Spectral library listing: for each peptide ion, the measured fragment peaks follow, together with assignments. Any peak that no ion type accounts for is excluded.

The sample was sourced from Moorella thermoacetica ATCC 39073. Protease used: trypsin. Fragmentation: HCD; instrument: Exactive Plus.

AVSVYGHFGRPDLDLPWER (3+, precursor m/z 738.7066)
171.112/41 "b2",175.119/62 "y1",240.134/43 "b3-H2O",258.144/36 "b3",339.201/20 "b4-H2O",587.292/19 "y4"
677.345/18 "y11 2+",682.005/19 "y17 3+",700.376/87 "y5",750.880/29 "y12 2+",819.412/21 "y13 2+",847.921/70 "y14 2+"
928.489/25 "y7",929.455/100 "y15 2+",1022.504/87 "y17 2+"
Probability: 99%

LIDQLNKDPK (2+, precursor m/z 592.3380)
84.045/2 "Q-NH3 immonium",84.081/14 "K-NH3 immonium",86.097/35 "L/I immonium",101.071/2 "Q immonium",101.108/4 "K immonium",129.102/23 "y1-H2O"
130.087/5 "y1-NH3",147.113/17 "y1",199.181/35 "a2",226.155/17 "y2-H2O",227.176/9 "b2",243.145/3 "NK internal"
244.094/7 "DQ internal",244.166/100 "y2",342.202/3 "b3",357.177/6 "IDQ internal",358.173/5 "NKD internal",470.261/6 "b4"
601.332/3 "y5",842.473/2 "y7",922.498/6 "b8-H2O",940.509/31 "b8",957.500/12 "y8"
Probability: 99%